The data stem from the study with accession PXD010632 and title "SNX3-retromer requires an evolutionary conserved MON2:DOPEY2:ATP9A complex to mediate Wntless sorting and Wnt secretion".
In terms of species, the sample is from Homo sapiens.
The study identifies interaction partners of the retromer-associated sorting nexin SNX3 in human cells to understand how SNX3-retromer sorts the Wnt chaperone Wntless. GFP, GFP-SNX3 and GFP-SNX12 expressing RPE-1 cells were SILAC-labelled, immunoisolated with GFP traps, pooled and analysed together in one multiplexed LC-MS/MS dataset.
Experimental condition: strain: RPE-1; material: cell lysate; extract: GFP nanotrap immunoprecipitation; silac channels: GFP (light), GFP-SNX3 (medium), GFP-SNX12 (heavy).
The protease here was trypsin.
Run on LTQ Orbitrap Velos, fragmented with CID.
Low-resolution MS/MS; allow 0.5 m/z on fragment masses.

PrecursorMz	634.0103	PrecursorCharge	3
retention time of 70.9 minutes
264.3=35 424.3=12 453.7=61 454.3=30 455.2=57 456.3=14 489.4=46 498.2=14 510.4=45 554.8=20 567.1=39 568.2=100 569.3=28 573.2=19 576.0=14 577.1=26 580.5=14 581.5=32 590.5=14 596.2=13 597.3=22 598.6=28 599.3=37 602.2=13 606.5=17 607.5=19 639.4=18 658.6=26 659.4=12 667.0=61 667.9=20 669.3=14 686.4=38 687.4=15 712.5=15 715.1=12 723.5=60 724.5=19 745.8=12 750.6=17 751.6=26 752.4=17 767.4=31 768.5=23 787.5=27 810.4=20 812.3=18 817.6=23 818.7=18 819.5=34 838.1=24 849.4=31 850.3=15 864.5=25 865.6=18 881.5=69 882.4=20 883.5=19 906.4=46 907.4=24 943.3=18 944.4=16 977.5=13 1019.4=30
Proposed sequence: R[Label:13C(6)15N(4)]PHGDIYGINQALGATAK[Label:13C(6)15N(2)]
Reliability: 0.99
Other candidates: none
Mods: a heavy SILAC label on R1 and a heavy SILAC label on K18; Formula: C70[13C]12H132N20[15N]6O25; Precursor error: +0.5 ppm; Intensity explained: 55%; Bond coverage: 13 of 17; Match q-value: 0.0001; Taxon: Homo sapiens
Peak identities: y(5) (455.2), y(6) (568.2), y(7) (639.4), y(8) (767.4), y(9) (881.5), y(15)^2 (750.6), b(2) (264.3), b(5) (573.2), b(6) (686.4), b(7) (849.4), b(8) (906.4), b(8)^2 (453.7), b(9) (1019.4), b(9)^2 (510.4), b(10)^2 (567.1), b(12)^2 (667.0), b(13)^2 (723.5), b(15)^2 (787.5), b(16)^2 (838.1), b(6)-NH3 (669.3), y(5) isotope (456.3), y(6) isotope (569.3), b(6) isotope (687.4), b(7) isotope (850.3), y(9) isotope (882.4), b(8) isotope (907.4)